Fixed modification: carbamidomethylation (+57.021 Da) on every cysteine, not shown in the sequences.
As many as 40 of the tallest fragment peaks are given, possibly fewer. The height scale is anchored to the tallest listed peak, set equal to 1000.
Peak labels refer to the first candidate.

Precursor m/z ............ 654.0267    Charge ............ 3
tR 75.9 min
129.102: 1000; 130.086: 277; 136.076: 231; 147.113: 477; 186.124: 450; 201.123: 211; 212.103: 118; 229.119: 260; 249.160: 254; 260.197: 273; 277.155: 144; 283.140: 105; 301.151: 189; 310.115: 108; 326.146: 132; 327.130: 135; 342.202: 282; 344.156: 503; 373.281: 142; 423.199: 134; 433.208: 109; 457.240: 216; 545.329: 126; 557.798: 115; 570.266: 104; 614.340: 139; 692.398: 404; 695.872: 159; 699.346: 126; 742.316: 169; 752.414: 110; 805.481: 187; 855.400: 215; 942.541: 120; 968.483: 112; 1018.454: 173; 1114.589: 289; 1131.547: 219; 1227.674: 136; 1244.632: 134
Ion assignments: {"147.113": "y1 +K", "260.197": "y2 +L", "373.281": "y3 +I", "545.329": "y5 +GD", "692.398": "y6 +F", "805.481": "y7 +I", "942.541": "y8 +H", "1114.589": "y10 +GD", "557.798": "y10++", "1227.674": "y11 +I", "614.340": "y11++", "695.872": "y12++ +Y", "752.414": "y13++ +L", "344.156": "b3 +(+43.01)-GKD", "457.240": "b4 +I", "129.102": "y1-H2O", "130.086": "y1-NH3", "212.103": "b2-NH3", "326.146": "b3-H2O", "327.130": "b3-NH3", "277.155": "b5-NH3++", "201.123": "int DI-CO", "229.119": "int DI", "310.115": "int GDH", "342.202": "int DIL", "423.199": "int IGDH", "433.208": "int IFGD", "136.076": "imm Y"}
Proposed sequence: (+43.01)-GKDILYIGDHIFGDILK [99%]
Modifications: carbamylation on the N-terminus
Elemental formula: C91H142N22O26
Calculated monoisotopic mass: 1959.0466 Da
Precursor error: +6.0 ppm
Bonds covered: 12 of 16
Source protein: Cytosolic purine 5'-nucleotidase (NT5C2, P49902)
Location: 343-359
Precursor neutral mass: 1959.058 Da
Residues the ladder does not order: G1-D3, G8-D9, G13-D14

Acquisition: Organism: Homo sapiens. Protease used: trypsin. Fragmentation by HCD.